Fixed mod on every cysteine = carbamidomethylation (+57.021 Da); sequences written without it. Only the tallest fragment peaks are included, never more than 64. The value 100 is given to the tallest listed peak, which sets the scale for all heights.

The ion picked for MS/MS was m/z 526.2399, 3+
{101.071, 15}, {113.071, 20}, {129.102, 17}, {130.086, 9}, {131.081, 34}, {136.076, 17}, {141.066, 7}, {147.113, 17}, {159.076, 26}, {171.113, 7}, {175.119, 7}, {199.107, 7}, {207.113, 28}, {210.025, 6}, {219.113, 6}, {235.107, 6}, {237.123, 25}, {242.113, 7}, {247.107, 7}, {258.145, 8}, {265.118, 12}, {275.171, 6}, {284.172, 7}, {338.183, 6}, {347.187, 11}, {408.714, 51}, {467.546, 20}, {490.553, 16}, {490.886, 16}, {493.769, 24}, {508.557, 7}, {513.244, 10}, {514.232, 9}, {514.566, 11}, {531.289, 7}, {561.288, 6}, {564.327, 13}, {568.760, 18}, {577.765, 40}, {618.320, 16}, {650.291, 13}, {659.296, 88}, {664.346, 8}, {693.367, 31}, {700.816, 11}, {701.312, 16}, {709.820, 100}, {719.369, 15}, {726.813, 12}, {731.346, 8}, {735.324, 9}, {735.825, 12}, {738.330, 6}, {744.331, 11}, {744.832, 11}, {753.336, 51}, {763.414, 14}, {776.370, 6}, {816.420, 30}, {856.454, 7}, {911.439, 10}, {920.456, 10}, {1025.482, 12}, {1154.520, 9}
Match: ASTYENW[+31.9898]ENRFK
Posterior probability: 0.90
Runners-up: none
Chemical formula: C69H97N19O24
Mass error: +1.6 ppm
Intensity explained: 59%
Backbone bonds with an ion: 9 of 11
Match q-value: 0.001
Stretches of unproven order: N9-F11
Explained peaks: 147.11 = y(1)+; 564.33 = y(4)+; 693.37 = y(5)+; 347.19 = y(5)++; 911.44 = y(6)+; 1025.48 = y(7)+; 513.24 = y(7)++; 1154.52 = y(8)+; 577.77 = y(8)++; 659.30 = y(9)++; 709.82 = y(10)++; 753.34 = y(11)++; 159.08 = b(2)+; 129.10 = y(1)-H2O+; 130.09 = y(1)-NH3+; 338.18 = y(5)-H2O++; 568.76 = y(8)-H2O++; 650.29 = y(9)-H2O++; 700.82 = y(10)-H2O++; 701.31 = y(10)-NH3++; 744.33 = y(11)-H2O++; 141.07 = b(2)-H2O+; 242.11 = b(3)-H2O+; 131.08 = a(2)+; 237.12 = internal TY-CO; 247.11 = internal TY-H2O; 265.12 = internal TY; 136.08 = imm(Y); 744.83 = y(11)-H2O++ M+1

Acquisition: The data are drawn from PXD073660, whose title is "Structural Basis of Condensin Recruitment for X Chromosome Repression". Organism: Caenorhabditis elegans. Sample conditions: treatment: BS3 cross-linking; dose: 0.5 mM BS3; extract: in-gel trypsin digest of cross-linked bands. Digestion was done with trypsin. The instrument was Orbitrap Ascend.